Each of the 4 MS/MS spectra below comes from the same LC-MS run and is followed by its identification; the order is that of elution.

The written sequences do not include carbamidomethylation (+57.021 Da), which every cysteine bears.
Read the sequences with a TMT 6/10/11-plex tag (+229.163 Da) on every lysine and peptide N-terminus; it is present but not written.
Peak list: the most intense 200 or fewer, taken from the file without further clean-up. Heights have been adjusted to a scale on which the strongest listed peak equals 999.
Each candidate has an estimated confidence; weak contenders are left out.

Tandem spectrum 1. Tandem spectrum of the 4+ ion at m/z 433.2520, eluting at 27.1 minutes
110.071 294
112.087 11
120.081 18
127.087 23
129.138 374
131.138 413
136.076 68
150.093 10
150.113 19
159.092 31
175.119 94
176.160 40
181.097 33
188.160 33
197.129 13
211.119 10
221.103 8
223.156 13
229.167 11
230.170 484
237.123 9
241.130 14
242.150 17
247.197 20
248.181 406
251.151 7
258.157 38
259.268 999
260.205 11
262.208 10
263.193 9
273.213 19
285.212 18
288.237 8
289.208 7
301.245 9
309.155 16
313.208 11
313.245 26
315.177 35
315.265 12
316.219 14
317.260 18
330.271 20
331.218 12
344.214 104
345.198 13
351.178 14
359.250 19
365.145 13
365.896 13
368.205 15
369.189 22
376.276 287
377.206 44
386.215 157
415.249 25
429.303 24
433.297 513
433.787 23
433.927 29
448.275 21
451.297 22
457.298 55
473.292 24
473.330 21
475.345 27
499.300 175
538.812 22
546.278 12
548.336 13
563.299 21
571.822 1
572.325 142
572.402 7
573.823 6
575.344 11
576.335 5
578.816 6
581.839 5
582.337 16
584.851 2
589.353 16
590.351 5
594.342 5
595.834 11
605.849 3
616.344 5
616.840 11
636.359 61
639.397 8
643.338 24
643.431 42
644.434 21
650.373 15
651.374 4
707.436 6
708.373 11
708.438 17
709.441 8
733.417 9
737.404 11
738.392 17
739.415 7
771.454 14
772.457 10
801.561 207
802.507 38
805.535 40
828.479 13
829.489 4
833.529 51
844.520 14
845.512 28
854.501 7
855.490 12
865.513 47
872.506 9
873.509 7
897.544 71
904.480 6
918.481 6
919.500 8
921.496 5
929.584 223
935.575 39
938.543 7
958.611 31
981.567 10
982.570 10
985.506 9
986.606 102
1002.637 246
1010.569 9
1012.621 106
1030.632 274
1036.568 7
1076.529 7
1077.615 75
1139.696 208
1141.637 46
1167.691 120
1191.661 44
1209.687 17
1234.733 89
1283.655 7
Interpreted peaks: y1 +R (175.119); y4 +IQM(+15.99) (563.299); b1 +N (344.214); b2 +I (457.298); b3 +D (572.325); b4 +K (929.584); b5 +T (1030.632); b6 +H (1167.691); y2-64 (258.157); y3-64 (386.215); y4-64 (499.300); y5-64 (636.359); y6-64 (737.404); y7-17 (1141.637); y8-64 (1209.687); b5-18 (1012.621); b6-18(2+) (575.344); a1 (316.219); a2 (429.303); a5 (1002.637); a6 (1139.696); imm. H (110.071); imm. R-17 (112.087); cleaved tag (230.170); reporter ion (129.138); reporter ion (131.138)
First choice: NIDKTHIQM(+15.99)R (fairly high, 95%)
Modifications: oxidation on M9 | Matched intensity: 45% | Cleavages seen: 7 of 9 | Measured neutral mass: 1728.979 Da | Stretches of unproven order: I7-M9

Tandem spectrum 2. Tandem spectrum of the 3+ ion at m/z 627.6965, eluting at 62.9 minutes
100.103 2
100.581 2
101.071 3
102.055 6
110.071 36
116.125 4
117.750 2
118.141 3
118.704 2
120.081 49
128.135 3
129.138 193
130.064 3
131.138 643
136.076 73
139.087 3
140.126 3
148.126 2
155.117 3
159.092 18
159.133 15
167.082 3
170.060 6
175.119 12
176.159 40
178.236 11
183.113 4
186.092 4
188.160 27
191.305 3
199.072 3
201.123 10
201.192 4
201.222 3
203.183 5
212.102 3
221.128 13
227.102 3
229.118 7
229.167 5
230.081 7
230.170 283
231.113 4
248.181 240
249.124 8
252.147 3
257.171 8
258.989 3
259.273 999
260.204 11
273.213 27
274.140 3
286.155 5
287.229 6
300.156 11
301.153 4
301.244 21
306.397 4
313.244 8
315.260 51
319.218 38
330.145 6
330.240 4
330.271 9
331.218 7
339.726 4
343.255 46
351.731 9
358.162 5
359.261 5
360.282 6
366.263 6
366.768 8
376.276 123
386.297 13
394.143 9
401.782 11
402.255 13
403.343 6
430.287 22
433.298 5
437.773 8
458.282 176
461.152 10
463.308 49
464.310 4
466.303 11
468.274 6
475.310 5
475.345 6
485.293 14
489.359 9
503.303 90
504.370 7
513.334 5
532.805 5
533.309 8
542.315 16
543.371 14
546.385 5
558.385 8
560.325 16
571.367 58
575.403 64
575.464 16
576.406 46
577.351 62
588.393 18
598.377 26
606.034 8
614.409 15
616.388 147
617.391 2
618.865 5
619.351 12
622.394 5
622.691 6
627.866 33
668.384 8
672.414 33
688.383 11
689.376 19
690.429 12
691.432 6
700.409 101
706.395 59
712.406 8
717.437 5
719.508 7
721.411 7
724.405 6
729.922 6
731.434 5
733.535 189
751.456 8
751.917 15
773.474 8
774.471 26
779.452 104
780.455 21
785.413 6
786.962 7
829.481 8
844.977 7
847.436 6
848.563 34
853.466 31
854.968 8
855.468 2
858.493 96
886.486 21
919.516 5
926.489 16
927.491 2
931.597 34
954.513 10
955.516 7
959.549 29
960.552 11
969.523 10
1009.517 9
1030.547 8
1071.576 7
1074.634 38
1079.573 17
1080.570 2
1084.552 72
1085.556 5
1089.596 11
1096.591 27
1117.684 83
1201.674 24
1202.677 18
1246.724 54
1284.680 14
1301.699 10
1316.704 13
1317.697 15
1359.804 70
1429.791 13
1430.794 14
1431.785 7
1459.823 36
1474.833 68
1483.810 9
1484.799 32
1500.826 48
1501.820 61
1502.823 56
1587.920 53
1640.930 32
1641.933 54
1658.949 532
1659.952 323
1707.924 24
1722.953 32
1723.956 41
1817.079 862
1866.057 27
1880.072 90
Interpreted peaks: y1 +K (376.276); y2 +K (733.535); y3 +D (848.563); y7(2+) (712.406); b1 +L (343.255); b2 +D (458.282); b3 +I (571.367); b4 +E (700.409); b5 +W (886.486); y4-64 (931.597); y5-64 (1117.684); y6-64 (1246.724); y7-64 (1359.804); y8-64 (1474.833); b6-64 (969.523); b7-64 (1084.552); a1 (315.260); a2 (430.287); a3 (543.371); a4 (672.414); a5 (858.493); imm. E (102.055); imm. W (159.092); cleaved tag (230.170); reporter ion (128.135); reporter ion (129.138); reporter ion (131.138); b7-64 M+1 (1085.556)
First choice: LDIEWM(+15.99)DKK (fairly high, 90%)
Modifications: oxidation on M6 | Matched intensity: 31% | Cleavages seen: 8 of 8 | Measured neutral mass: 1880.068 Da | Stretches of unproven order: none
Probably co-isolated: TATIYM(+15.99)TFENSK (3+, m/z 627.34): b2 (402.255); y2 (463.308); b3 (503.303); y3 (577.351); b4 (616.388); y4 (706.395); b5 (779.452); y5 (853.466); b6 (926.489); y6 (954.513)

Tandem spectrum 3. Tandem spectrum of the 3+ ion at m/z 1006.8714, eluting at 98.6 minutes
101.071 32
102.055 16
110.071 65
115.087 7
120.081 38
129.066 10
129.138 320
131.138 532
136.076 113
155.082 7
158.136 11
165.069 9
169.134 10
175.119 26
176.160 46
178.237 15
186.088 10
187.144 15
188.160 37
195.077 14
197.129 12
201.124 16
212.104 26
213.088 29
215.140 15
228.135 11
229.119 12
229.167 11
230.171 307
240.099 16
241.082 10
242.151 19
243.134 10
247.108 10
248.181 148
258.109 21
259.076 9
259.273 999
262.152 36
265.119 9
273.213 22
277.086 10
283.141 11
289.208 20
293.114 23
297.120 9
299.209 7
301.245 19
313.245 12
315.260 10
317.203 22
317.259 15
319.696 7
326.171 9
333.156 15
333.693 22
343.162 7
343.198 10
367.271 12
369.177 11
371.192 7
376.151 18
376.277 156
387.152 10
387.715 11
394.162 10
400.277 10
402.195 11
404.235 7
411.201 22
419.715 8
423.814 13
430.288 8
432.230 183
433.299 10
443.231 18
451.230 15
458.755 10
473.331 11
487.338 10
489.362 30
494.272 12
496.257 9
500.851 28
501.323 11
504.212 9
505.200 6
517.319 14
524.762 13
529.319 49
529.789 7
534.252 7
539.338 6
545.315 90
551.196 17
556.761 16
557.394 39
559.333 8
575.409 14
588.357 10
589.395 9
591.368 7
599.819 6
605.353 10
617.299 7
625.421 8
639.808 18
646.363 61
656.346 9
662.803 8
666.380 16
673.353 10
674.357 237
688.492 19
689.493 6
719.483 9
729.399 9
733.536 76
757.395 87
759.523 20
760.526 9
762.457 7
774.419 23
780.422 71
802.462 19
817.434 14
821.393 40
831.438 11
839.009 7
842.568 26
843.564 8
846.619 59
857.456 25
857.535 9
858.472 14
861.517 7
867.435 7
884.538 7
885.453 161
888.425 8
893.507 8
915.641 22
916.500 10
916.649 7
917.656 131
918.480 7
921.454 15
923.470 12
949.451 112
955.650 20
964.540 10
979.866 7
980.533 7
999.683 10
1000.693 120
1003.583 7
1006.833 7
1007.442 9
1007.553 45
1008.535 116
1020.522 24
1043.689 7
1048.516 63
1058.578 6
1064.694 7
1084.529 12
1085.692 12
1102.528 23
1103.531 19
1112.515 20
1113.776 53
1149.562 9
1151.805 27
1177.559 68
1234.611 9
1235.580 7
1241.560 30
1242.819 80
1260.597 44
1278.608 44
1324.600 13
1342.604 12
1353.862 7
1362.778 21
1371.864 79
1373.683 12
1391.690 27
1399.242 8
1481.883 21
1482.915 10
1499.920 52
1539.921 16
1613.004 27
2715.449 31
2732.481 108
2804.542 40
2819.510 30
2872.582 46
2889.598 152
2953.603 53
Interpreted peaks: y1 +K (376.277); y2 +K (733.536); y2(2+) (367.271); y3 +L (846.619); y3(2+) (423.814); y4 +A (917.656); y5 +M(+15.99) (1064.694); y6(2+) +L (589.395); y10(2+) (839.009); b1 +S (317.203); b2 +D (432.230); b3 +L (545.315); b4 +E (674.357); b5 +M(+15.99) (821.393); b6 +Q (949.451); b7 +Y (1112.515); b8 +E (1241.560); b9 +T (1342.604); y5-64 (1000.693); y6-64 (1113.776); y6-64(2+) (557.394); y7-64 (1242.819); y8-64 (1371.864); y9-64 (1499.920); y10-64 (1613.004); b4-18 (656.346); b5-64 (757.395); b6-64 (885.453); b7-64 (1048.516); b8-64 (1177.559); b9-64 (1278.608); b9-18 (1324.600); b10-64 (1391.690); a1 (289.208); a2 (404.235); a3 (517.319); a4 (646.363); a6 (921.454); internal-TLQ (343.198); internal-LQE (371.192); internal-YET-18 (376.151); internal-QEE (387.152); internal-YET (394.162); internal-DLEM(+15.99) (505.200); imm. Q (101.071); imm. E (102.055); imm. Y (136.076); cleaved tag (230.171); reporter ion (129.138); reporter ion (131.138)
First choice: SDLEM(+15.99)QYETLQEELM(+15.99)ALKK (high, 99%)
Modifications: oxidation on M5 and oxidation on M15 | Matched intensity: 49% | Cleavages seen: 15 of 18 | Measured neutral mass: 3017.592 Da | Stretches of unproven order: L10-E13

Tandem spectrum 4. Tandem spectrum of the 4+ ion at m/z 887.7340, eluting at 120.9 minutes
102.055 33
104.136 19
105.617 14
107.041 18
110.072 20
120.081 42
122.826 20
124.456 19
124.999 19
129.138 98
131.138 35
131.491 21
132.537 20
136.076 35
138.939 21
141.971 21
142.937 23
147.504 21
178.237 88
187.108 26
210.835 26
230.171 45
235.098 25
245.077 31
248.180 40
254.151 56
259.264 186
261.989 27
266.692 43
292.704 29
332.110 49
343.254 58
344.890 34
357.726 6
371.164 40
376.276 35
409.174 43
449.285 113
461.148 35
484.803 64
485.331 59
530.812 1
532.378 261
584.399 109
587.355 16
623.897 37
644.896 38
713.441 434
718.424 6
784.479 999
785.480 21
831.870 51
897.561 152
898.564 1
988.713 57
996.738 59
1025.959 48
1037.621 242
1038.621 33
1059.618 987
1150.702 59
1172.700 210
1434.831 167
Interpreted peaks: y2 +KR (532.378); y2(2+) (266.692); y7 (1059.618); y8 +I (1172.700); y10 +YV (1434.831); b1 +I (343.254); b3 +AA (485.331); b4 +V (584.399); b5 +E (713.441); b6 +A (784.479); b7 +I (897.561); b9-18 (1037.621); b10-18 (1150.702); internal-VS (187.108); internal-ED (245.077); internal-SED (332.110); internal-SEDE (461.148); imm. E (102.055); imm. F (120.081); imm. Y (136.076); cleaved tag (230.171); reporter ion (129.138); reporter ion (131.138); b6 M+1 (785.480); b7 M+1 (898.564); b9-18 M+1 (1038.621)
First choice: IAAVEAIASLVSEDELSADYVIPAPFDKR (fairly high, 90%)
Modifications: only the fixed ones | Matched intensity: 75% | Cleavages seen: 10 of 28 | Measured neutral mass: 3546.907 Da | Stretches of unproven order: A8-D19, Y20-V21, P23-D27, K28-R29

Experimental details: Species: Bacillus subtilis PY79. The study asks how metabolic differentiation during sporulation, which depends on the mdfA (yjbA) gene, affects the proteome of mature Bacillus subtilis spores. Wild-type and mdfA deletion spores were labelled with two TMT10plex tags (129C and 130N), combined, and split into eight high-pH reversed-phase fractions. Recorded for this sample: strain: PY79; material: mature spores; extract: high pH reversed-phase peptide fraction; fraction: 5. The protease used was trypsin. MS/MS acquired on Orbitrap Fusion.